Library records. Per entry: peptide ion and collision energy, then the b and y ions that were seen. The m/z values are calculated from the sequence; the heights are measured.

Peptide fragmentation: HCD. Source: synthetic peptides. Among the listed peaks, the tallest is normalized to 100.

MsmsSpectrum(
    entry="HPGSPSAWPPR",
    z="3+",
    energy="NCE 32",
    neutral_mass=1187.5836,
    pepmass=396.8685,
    MZ=np.array([175.119, 185.116, 235.119, 272.172, 369.224, 379.172, 555.304, 563.257, 626.341, 634.294]),
    I=np.array([54, 9, 36, 20, 100, 18, 21, 8, 7, 21]),
    annotation=["y1", "y3^2+", "b2", "y2", "y3", "b4", "y4", "b6", "y5", "b7"]
)

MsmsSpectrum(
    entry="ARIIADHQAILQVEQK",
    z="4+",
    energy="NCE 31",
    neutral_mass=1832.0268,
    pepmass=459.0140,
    MZ=np.array([147.113, 252.145, 275.171, 372.716, 389.222, 404.214, 453.251, 488.770, 503.282, 545.312, 601.854, 631.341, 640.378, 665.883, 744.425, 777.437]),
    I=np.array([10, 1, 8, 1, 4, 5, 48, 100, 17, 30, 7, 10, 5, 4, 2, 8]),
    annotation=["y1", "y4^2+", "y2", "y6^2+", "b7^2+", "y3", "b8^2+", "b9^2+", "y4", "b10^2+", "b11^2+", "y5", "b6", "b12^2+", "y6", "b7"]
)

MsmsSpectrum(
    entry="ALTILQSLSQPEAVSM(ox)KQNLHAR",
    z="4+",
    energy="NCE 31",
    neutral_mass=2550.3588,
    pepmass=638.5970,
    MZ=np.array([175.119, 185.128, 246.156, 286.176, 369.704, 383.215, 399.260, 433.751, 496.299, 499.593, 507.269, 512.344, 542.279, 550.785, 571.290, 600.319, 610.342, 635.838, 637.995, 640.403, 680.681, 700.359, 718.376, 727.435, 738.401, 748.886, 812.915, 856.431, 866.495, 912.973, 956.489, 1013.531, 1020.518, 1077.060, 1100.563, 1199.631, 1270.668, 1496.764]),
    I=np.array([6, 22, 4, 24, 1, 6, 13, 2, 3, 45, 2, 6, 1, 9, 2, 8, 5, 20, 1, 3, 2, 8, 4, 4, 5, 100, 4, 19, 2, 6, 19, 2, 4, 3, 5, 1, 1, 1]),
    annotation=["y1", "b2", "y2", "b3", "y6^2+", "y3", "b4", "y7^2+", "y4", "y13^3+", "y8^2+", "b5", "y14^3+", "y9^2+", "y15^3+", "y10^2+", "y5", "y11^2+", "y17^3+", "b6", "y18^3+", "y12^2+", "y19^3+", "b7", "y6", "y13^2+", "y14^2+", "y15^2+", "y7", "y16^2+", "y17^2+", "y8", "y18^2+", "y19^2+", "y9", "y10", "y11", "y13"]
)